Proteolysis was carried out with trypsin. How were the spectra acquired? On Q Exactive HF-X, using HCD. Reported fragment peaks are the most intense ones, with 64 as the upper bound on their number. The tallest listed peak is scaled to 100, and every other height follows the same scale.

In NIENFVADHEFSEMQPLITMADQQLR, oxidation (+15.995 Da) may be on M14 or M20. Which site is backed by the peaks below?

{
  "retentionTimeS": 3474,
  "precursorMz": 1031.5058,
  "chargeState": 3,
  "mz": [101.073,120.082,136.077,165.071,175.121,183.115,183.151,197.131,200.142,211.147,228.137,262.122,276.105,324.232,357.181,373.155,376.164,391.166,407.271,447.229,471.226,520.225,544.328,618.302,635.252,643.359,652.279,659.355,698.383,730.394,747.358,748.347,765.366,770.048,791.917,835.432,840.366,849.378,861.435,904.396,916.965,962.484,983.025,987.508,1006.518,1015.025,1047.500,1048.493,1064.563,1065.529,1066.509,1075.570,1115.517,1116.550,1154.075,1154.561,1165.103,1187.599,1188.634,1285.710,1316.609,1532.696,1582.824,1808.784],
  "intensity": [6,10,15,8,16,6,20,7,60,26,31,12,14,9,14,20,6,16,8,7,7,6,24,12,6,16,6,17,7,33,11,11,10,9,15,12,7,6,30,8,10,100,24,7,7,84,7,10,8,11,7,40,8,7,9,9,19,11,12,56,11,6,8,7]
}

Ion evidence (y7 at 861.435, y9 at 1075.570 and y11 at 1285.710) fits M14, not M20. Answer: M14 (NIENFVADHEFSEM[Oxidation]QPLITMADQQLR).

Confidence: very likely
Fragment ions:
y1 175.12
y4 544.33
y5 659.36
y6 730.39
y7 861.44
y8 962.48
y9 1075.57
y11 1285.71
y11++ 643.36
b2 228.14
b3 357.18
b4 471.23
b5 618.30
b11 1316.61
b13 1532.70
b14++ 840.37
b15++ 904.40
y12-H2O++ 698.38
a2 200.14
int(PL-CO) 183.15
int(PL) 211.15
int(NF) 262.12
int(M[Oxidation]Q) 276.11
int(PLI) 324.23
imm(Q) 101.07
imm(F) 120.08
Apparently also in the isolation window: EFNFNISNVPVYSPNAIAEHSM[Oxidation]IQLSR (3+), giving b3 391.17, b5 652.28, b6 765.37, y10 1187.60, y14 1582.82